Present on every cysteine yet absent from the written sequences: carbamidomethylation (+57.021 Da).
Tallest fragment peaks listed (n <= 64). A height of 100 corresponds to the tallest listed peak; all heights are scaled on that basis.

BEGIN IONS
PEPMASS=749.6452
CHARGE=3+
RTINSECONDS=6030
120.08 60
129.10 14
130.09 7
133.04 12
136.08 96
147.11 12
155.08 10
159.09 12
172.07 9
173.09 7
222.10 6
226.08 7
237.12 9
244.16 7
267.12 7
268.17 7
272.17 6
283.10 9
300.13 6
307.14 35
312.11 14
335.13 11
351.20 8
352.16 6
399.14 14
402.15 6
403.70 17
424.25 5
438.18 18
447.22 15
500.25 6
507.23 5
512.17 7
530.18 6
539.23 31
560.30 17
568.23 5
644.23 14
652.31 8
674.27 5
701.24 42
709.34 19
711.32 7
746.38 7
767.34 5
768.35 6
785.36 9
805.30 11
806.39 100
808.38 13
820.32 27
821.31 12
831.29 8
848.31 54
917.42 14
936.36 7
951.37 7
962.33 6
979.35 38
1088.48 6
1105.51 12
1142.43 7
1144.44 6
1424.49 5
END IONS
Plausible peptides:
* (+43.01)-MHSMNGFMYGNQPGLTMCK (fairly confident, 90%)
Formula: C93H143N27O28S5; Monoisotopic mass: 2245.9199 Da; Precursor mass error: -2.7 ppm; Observed mass: 2245.914 Da
Peaks accounted for: 147.11 = y1 | 307.14 = y2 | 438.18 = y3 | 539.23 = y4 | 652.31 = y5 | 709.34 = y6 | 806.39 = y7 | 403.70 = y7(2+) | 1105.51 = y10 | 312.11 = b2 | 399.14 = b3 | 530.18 = b4 | 644.23 = b5 | 701.24 = b6 | 848.31 = b7 | 979.35 = b8 | 1142.43 = b9 | 129.10 = y1-H2O | 130.09 = y1-NH3 | 917.42 = y8-NH3 | 1088.48 = y10-NH3 | 512.17 = b4-H2O | 831.29 = b7-NH3 | 962.33 = b8-NH3 | 1424.49 = b12-NH3 | 820.32 = a7 | 951.37 = a8 | 155.08 = PG internal | 172.07 = NG internal | 268.17 = PGL internal | 300.13 = GNQ internal | 335.13 = YGN internal | 120.08 = imm. F | 133.04 = imm. C(cam) | 136.08 = imm. Y

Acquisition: Organism(s): Homo sapiens. Sample details: material: L-PRF conditioned medium; extract: conditioned medium, 3 kDa ultrafiltration. Proteolytic enzyme: trypsin. Instrument: LTQ Orbitrap Elite (fragmentation by HCD).